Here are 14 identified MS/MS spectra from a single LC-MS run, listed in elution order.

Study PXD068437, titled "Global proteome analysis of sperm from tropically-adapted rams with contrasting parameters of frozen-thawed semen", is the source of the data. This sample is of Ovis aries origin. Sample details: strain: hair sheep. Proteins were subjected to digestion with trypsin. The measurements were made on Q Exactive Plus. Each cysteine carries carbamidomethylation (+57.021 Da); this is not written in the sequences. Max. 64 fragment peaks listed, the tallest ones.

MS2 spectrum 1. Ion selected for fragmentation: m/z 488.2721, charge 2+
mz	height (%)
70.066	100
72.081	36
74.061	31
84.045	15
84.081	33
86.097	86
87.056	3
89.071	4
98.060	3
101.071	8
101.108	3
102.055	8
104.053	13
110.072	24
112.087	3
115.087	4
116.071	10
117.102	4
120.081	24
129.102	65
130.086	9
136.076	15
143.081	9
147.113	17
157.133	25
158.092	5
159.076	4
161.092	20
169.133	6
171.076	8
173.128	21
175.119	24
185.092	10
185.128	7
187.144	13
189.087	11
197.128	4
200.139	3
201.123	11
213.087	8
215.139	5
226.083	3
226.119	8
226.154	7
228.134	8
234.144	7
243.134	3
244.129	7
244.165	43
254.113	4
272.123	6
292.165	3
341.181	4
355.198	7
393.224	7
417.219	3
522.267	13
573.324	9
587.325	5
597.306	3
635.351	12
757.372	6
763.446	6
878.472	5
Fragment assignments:
  70.066 imm P
  74.061 a1
  84.045 imm E-H2O
  84.081 imm K-NH3
  86.097 imm L/I
  101.108 imm K
  102.055 imm E
  129.102 y1-H2O
  130.086 y1-NH3
  147.113 y1
  161.092 a2
  171.076 b2-H2O
  189.087 b2
  226.154 y2-H2O
  244.165 y2
  272.123 b3-H2O
  355.198 y3-H2O
  573.324 y5
Interpretation: TSTISLEPK
Conf.: 99%
Elemental formula: C42H74N10O16 | Calculated monoisotopic mass: 974.5284 Da | Residues the ladder does not order: T1-S2, T3-I4, S5-E7

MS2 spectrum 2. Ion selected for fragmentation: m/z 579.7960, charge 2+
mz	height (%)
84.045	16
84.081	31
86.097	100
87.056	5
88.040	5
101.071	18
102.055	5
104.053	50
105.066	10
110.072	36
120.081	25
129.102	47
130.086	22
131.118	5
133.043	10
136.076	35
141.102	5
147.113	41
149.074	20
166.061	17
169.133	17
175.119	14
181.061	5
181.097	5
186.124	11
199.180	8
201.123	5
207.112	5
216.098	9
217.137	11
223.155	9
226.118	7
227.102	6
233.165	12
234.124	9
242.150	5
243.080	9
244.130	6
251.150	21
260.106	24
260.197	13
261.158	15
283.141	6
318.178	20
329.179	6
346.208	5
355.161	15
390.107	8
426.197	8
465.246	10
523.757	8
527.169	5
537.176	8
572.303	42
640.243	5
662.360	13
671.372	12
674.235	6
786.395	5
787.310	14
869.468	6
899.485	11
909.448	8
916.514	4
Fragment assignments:
  84.045 imm E-H2O
  84.081 imm K-NH3
  86.097 imm L/I
  88.040 imm D
  101.071 imm Q
  102.055 imm E
  104.053 imm M
  129.102 y1-H2O
  130.086 y1-NH3
  147.113 y1
  201.123 y2-NH3
  243.080 b2-NH3
  260.106 b2
  329.179 y3-NH3
  346.208 y3
  355.161 int. PEQ
  426.197 int. PEQA
  572.303 y5
  671.372 y6
  786.395 y7
  899.485 y8
Interpretation: MQLDVPEQAK
Conf.: 99%
Elemental formula: C49H83N13O17S | Calculated monoisotopic mass: 1157.5751 Da | Residues the ladder does not order: M1-Q2, P6-E7, Q8-A9

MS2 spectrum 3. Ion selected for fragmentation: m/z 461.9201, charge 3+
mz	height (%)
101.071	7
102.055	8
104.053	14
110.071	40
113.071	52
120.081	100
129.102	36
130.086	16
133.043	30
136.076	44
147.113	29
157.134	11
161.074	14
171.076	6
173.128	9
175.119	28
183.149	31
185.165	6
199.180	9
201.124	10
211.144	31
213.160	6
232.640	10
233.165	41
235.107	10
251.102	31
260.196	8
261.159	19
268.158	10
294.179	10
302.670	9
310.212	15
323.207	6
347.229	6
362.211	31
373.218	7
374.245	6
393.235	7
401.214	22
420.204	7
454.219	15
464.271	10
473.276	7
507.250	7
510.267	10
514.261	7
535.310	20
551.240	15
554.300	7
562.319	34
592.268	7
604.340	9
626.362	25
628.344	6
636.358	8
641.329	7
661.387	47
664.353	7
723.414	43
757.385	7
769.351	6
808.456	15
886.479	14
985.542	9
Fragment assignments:
  102.055 imm E
  104.053 imm M
  136.076 imm Y
  161.074 a2
  175.119 y1
  310.212 int. PLV
  323.207 int. PPK
  362.211 y6++
  401.214 y3
  473.276 int. PLVY
  626.362 y5
  723.414 y6
  886.479 y7
  985.542 y8
Interpretation: GMPLVYPPKPER
Conf.: 99%
Elemental formula: C64H102N16O16S | Calculated monoisotopic mass: 1382.7380 Da | Residues the ladder does not order: G1-L4, P8-K9, P10-E11

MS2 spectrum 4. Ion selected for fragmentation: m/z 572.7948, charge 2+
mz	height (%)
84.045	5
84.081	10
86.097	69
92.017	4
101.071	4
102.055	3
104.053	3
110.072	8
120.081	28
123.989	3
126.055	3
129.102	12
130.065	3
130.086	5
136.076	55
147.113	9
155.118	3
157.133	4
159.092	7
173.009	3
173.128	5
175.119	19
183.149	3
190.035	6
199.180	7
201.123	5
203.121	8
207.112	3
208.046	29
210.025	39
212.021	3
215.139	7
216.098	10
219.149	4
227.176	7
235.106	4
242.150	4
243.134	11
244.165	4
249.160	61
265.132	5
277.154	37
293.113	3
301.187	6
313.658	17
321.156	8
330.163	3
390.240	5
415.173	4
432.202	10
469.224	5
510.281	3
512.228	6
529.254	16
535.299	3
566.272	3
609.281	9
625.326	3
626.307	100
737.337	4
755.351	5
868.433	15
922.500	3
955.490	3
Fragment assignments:
  84.045 imm E-H2O
  86.097 imm L/I
  102.055 imm E
  136.076 imm Y
  175.119 y1
  199.180 int. IL-CO
  215.139 int. LE-CO
  227.176 int. IL
  243.134 int. LE
  249.160 a2
  265.132 y4++
  277.154 b2
  313.658 y5++
  390.240 b3
  415.173 y3-NH3
  432.202 y3
  512.228 y4-NH3
  529.254 y4
  609.281 y5-NH3
  626.307 y5
  737.337 y6-H2O
  755.351 y6
  868.433 y7
Interpretation: YILEPPPCR
Conf.: 99%
Elemental formula: C52H81N13O14S | Calculated monoisotopic mass: 1143.5747 Da | Residues the ladder does not order: Y1-I2, P7-C8

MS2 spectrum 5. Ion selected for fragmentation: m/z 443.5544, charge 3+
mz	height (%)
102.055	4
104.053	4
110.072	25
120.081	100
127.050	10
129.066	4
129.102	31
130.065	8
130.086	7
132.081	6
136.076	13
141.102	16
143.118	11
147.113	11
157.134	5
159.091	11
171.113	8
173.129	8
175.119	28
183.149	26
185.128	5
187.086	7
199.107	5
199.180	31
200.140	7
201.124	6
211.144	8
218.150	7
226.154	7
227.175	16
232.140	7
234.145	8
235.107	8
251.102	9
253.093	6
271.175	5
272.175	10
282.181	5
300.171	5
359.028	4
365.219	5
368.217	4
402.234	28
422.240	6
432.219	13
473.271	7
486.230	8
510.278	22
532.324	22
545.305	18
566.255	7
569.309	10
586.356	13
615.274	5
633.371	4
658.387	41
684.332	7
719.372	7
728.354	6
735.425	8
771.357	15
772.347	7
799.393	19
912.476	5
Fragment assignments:
  102.055 imm E
  110.072 imm H
  120.081 imm F
  129.102 y1-H2O
  130.086 y1-NH3
  147.113 y1
  234.145 y2
  235.107 y4-NH3++
  282.181 int. PIA
  486.230 y4
  615.274 y5
  728.354 y6
  799.393 y7
  912.476 y8
Interpretation: GDFPIALEHDSK
Conf.: 99%
Elemental formula: C59H89N15O20 | Calculated monoisotopic mass: 1327.6408 Da | Residues the ladder does not order: G1-P4, H9-D10

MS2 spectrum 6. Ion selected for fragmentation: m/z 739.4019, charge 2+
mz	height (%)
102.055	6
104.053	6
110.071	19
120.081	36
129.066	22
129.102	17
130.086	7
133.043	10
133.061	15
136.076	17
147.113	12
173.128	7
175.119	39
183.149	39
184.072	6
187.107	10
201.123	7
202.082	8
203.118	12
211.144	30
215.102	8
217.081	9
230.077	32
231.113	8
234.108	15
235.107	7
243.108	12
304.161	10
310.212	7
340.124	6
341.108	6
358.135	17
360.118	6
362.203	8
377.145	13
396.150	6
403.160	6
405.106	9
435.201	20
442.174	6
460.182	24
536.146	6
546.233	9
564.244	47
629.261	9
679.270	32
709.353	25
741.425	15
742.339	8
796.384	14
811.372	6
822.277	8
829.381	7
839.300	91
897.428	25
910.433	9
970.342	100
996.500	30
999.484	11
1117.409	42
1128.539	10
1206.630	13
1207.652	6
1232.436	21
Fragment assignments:
  129.102 y1-H2O
  130.086 y1-NH3
  136.076 imm Y
  147.113 y1
  362.203 y3
  709.353 y6
  796.384 y7
  897.428 y8
  996.500 y9
  1206.630 y11
Interpretation: TGIPIVTSPSYSQK
Conf.: 90%
Elemental formula: C66H108N16O22 | Calculated monoisotopic mass: 1476.7824 Da | Residues the ladder does not order: T1-I3, P4-I5, P9-Y11, S12-Q13

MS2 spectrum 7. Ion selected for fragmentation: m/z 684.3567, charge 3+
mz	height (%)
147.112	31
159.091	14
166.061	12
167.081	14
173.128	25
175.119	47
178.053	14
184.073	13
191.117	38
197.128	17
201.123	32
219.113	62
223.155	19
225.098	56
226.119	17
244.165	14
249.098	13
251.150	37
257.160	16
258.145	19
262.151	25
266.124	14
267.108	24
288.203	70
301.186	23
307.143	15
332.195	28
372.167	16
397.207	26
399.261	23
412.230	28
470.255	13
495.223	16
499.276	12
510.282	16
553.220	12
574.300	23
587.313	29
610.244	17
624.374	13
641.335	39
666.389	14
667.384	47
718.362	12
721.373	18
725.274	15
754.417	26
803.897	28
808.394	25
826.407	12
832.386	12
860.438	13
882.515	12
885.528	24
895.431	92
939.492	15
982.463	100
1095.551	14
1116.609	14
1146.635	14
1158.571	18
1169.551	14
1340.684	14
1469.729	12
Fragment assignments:
  147.112 y1
  191.117 a2
  219.113 b2
  257.160 y2-H2O
  258.145 y2-NH3
  332.195 b3
  412.230 y3
  470.255 b8++
  495.223 int. LHED
  499.276 y8++
  641.335 y5
  754.417 y6
  803.897 y13++
  808.394 b7-H2O
  826.407 b7
  860.438 y14++
  882.515 y7
  939.492 b8
  1095.551 y9-NH3
  1169.551 b10
  1340.684 y11
  1469.729 y12
Interpretation: FAILHEDLDDKLTQHQK
Conf.: 99%
Elemental formula: C91H143N25O29 | Calculated monoisotopic mass: 2050.0484 Da | Residues the ladder does not order: F1-A2, T13-Q14, H15-Q16

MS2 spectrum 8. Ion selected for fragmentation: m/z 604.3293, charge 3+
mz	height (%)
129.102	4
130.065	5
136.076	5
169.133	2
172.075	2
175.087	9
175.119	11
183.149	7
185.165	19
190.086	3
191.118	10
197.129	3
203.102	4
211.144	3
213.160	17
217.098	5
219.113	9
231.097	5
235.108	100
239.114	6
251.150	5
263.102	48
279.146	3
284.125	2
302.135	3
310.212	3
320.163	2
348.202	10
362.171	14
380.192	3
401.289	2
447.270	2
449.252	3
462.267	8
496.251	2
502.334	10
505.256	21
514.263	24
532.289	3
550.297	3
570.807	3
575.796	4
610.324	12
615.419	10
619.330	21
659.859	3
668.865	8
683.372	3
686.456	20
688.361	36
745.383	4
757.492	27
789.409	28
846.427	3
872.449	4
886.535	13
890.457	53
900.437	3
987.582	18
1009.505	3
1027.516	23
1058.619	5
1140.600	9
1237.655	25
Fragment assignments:
  169.133 int. VP-CO
  175.119 y1
  183.149 int. PL-CO
  185.165 int. VI-CO
  197.129 int. VP
  203.102 int. TT
  211.144 int. PL
  213.160 int. VI
  231.097 int. ET
  235.108 a2
  239.114 int. HT
  251.150 int. LH
  263.102 b2
  310.212 int. IVP
  348.202 int. PLH
  362.171 b3
  447.270 int. VPLH
  449.252 int. PLHT
  462.267 y4
  505.256 y9-H2O++
  514.263 y9++
  550.297 int. PLHTT
  570.807 y10++
  610.324 y11-H2O++
  619.330 y11++
  659.859 y12-H2O++
  668.865 y12++
  688.361 y6
  789.409 y7
  872.449 y8-H2O
  890.457 y8
  1009.505 y9-H2O
  1027.516 y9
  1140.600 y10
  1237.655 y11
Interpretation: DFVIVPLHTTPETSVR
Conf.: 99%
Elemental formula: C82H131N21O25 | Calculated monoisotopic mass: 1809.9625 Da | Residues the ladder does not order: D1-F2, P11-E12, T13-V15
Further peaks fit a co-eluting peptide: FATEAAITILR (2+), giving b2 219.113, b3 320.163, y3 401.289, y4 502.334, y5 615.419, y6 686.456, y7 757.492, y8 886.535, y9 987.582, y10 1058.619

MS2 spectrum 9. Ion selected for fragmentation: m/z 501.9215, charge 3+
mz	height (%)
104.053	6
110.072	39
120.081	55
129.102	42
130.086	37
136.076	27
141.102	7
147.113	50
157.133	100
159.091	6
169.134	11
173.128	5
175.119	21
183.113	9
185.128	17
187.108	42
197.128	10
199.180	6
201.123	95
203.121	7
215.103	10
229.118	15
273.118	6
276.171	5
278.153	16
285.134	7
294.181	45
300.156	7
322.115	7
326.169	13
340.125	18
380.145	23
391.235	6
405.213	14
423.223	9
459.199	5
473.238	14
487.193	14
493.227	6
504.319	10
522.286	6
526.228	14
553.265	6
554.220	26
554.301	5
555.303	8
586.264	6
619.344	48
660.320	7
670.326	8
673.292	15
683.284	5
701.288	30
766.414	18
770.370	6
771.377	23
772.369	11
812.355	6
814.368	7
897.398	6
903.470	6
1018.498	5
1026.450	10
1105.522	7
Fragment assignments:
  110.072 imm H
  120.081 imm F
  129.102 y1-H2O
  130.086 y1-NH3
  147.113 y1
  157.133 a2
  169.134 int. PV-CO
  185.128 b2
  187.108 int. VS
  197.128 int. PV
  201.123 int. LD-CO
  215.103 int. DV
  229.118 int. LD
  276.171 y2-H2O
  285.134 int. HF
  294.181 y2
  300.156 b3
  322.115 int. SDH-H2O
  326.169 int. PVE
  340.125 int. SDH
  405.213 y3-H2O
  423.223 y3
  473.238 int. FPVE
  487.193 int. SDHF
  522.286 y4
  553.265 y9++
  619.344 y5
  660.320 y11++
  670.326 b12-H2O++
  766.414 y6
  903.470 y7
  1018.498 y8
  1105.522 y9
Interpretation: ALDVSDHFPVEFK
Conf.: 99%
Elemental formula: C70H102N16O21 | Calculated monoisotopic mass: 1502.7405 Da | Residues the ladder does not order: A1-L2

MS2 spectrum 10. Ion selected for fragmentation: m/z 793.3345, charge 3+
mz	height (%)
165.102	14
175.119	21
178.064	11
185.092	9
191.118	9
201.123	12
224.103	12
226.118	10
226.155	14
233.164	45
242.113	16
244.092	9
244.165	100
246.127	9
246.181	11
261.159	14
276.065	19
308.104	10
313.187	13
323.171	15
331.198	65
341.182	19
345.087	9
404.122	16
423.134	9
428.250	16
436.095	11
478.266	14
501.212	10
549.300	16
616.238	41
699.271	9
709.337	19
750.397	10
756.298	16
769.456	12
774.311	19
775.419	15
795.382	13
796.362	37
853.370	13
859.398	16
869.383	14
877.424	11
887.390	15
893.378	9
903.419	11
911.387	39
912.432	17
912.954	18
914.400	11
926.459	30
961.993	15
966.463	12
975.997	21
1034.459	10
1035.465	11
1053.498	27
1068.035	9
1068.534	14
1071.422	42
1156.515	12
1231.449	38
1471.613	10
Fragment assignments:
  185.092 int. SP
  224.103 int. PGS-H2O
  226.155 y2-H2O
  233.164 a2
  242.113 int. PGS
  244.165 y2
  261.159 b2
  276.065 int. CD
  313.187 y3-H2O
  331.198 y3
  341.182 int. PGSV
  436.095 int. CCD
  478.266 y4
  501.212 int. PGSVC
  549.300 y5
  616.238 y10++
  709.337 y6
  796.362 y7
  893.378 y8-H2O
  911.387 y8
  1034.459 b10
  1035.465 b10 isotope
  1071.422 y9
  1231.449 y10
Interpretation: FLPGSVCDTGLCCDSCAFSPK
Conf.: 99%
Elemental formula: C99H152N26O34S4 | Calculated monoisotopic mass: 2376.9847 Da | Residues the ladder does not order: F1-L2, P3-G10, P20-K21

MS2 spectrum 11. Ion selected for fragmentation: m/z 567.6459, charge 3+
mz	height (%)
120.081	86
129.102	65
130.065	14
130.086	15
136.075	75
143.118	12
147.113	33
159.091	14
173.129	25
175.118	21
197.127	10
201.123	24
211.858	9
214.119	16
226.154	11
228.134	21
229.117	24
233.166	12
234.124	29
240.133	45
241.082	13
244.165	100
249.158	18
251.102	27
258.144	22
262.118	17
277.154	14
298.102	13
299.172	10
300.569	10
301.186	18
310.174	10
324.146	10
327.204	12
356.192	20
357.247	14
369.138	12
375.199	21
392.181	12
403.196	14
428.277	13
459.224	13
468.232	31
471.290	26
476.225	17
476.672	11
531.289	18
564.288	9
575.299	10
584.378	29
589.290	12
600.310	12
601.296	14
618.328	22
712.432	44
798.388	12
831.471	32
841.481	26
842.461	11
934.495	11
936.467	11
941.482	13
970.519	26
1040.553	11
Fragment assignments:
  120.081 imm F
  129.102 y1-H2O
  130.086 y1-NH3
  147.113 y1
  226.154 y2-H2O
  240.133 b3-H2O
  244.165 y2
  258.144 b3
  299.172 int. AIN
  327.204 int. LVN
  356.192 int. GAIN
  357.247 y3
  375.199 int. NFL
  471.290 y4
  584.378 y5
  600.310 b6-H2O
  601.296 b6-NH3
  618.328 b6
  712.432 y7
  841.481 y8
  970.519 y9
Interpretation: GSLVNFLEEGAINLPK
Conf.: 99%
Elemental formula: C77H125N19O24 | Calculated monoisotopic mass: 1699.9145 Da | Residues the ladder does not order: G1-L3, V4-F6, G10-A11

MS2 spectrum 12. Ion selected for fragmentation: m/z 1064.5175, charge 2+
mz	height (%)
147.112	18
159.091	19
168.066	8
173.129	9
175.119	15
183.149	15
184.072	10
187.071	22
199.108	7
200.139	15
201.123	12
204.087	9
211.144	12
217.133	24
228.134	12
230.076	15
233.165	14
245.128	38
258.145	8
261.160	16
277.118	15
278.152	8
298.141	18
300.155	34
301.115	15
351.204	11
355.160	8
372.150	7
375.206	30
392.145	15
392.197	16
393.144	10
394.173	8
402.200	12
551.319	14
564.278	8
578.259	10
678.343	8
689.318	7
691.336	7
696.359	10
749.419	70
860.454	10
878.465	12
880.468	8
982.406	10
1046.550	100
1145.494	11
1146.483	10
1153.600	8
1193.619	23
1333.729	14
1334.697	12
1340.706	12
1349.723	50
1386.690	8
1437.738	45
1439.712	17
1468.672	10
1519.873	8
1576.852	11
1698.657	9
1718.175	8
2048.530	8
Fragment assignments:
  147.112 y1
  187.071 b2
  258.145 int. SLG
  298.141 int. PAE
  300.155 b3
  351.204 y3
  392.145 int. FED
  392.197 int. PFF
  551.319 y5
  749.419 y7
  860.454 y8-H2O
  878.465 y8
  1046.550 y10
  1193.619 y11
  1340.706 y12
  1437.738 y13
Interpretation: GELFEDPFFPAEPTSLGFK
Conf.: 99%
Elemental formula: C102H142N20O30 | Calculated monoisotopic mass: 2127.0201 Da | Residues the ladder does not order: G1-E2, F4-D6, P10-A11, P13-T14, S15-L16, G17-F18
Further peaks fit a co-eluting peptide: DNAAVDGISLHLQDICPLLYSTDDAVCSK (3+), giving b2 230.076, b3 301.115, b4 372.150, y3 394.173, y5 564.278

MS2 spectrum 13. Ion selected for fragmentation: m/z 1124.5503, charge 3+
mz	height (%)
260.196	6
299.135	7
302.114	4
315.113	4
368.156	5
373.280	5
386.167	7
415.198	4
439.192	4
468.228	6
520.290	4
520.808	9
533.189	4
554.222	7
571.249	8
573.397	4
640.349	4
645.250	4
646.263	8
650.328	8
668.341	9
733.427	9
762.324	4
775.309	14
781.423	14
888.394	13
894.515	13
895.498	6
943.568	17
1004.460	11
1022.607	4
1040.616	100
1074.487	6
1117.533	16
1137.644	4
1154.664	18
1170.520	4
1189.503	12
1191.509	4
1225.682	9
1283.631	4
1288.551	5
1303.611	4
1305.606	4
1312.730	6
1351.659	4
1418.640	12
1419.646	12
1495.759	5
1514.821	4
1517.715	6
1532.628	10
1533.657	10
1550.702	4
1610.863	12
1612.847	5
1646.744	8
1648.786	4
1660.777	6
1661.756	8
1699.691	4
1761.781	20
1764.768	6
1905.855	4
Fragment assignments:
  260.196 y2
  299.135 int. PSN
  302.114 int. WD
  315.113 int. PGC
  373.280 y3
  386.167 int. PSNS
  415.198 int. IWD
  468.228 int. PPLC
  520.808 y9++
  571.249 int. PSNSAN
  573.397 y5
  668.341 int. PPLCSI
  733.427 y6
  762.324 b7
  943.568 y8
  1004.460 b9
  1022.607 y9-H2O
  1040.616 y9
  1117.533 b10
  1137.644 y10-NH3
  1154.664 y10
  1225.682 y11
  1303.611 b11
  1312.730 y12
  1418.640 b12
  1419.646 b12 isotope
  1517.715 b13
  1610.863 y15
  1646.744 b14
  1761.781 b15
Interpretation: TKPGCSMLEIWDVEDPSNSANPPLCSILLK
Conf.: 99%
Elemental formula: C146H235N37O48S3 | Calculated monoisotopic mass: 3370.6247 Da | Residues the ladder does not order: T1-M7, L8-E9, P16-N18, P23-L24, S26-I27, L29-K30

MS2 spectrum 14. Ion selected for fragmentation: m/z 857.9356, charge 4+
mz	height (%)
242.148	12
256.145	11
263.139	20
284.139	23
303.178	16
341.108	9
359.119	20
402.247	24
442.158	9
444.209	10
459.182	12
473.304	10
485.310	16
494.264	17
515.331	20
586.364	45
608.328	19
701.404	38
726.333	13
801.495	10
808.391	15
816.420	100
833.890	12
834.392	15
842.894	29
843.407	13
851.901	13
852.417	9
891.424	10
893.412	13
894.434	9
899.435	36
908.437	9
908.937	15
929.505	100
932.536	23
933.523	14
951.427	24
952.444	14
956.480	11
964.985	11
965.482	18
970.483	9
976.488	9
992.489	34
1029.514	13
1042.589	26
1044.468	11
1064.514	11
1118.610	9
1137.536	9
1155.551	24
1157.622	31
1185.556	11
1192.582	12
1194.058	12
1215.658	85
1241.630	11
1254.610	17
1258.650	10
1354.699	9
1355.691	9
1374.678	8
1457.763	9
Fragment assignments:
  242.148 int. IQ
  303.178 y2
  341.108 b3-H2O
  359.119 b3
  402.247 y3
  444.209 int. NTDI
  459.182 int. QNTD
  515.331 y4
  586.364 y5
  701.404 y6
  808.391 b14++
  816.420 y7
  842.894 b15-H2O++
  851.901 b15++
  899.435 b16-H2O++
  908.437 b16++
  908.937 b16++ isotope
  929.505 y8
  956.480 b17-NH3++
  964.985 b17++
  965.482 b17++ isotope
  1042.589 y9
  1044.468 b9
  1157.622 y10
  1185.556 b21-NH3++
  1194.058 b21++
  1241.630 y11-NH3
  1258.650 y11
  1354.699 y12-H2O
  1355.691 y12-NH3
Interpretation: EDNISKEDIYGHLTSIIQNTDILDDAIVQR
Conf.: 99%
Elemental formula: C147H238N40O54 | Calculated monoisotopic mass: 3427.7107 Da | Residues the ladder does not order: E1-N3, I4-I9, Y10-T14, Q18-N19, Q29-R30
Further peaks fit a co-eluting peptide: EKLCSFQVYVVPWMNTINLVK (3+), giving b8 992.489, y9 1118.610, b9 1155.551, y10 1215.658, b10 1254.610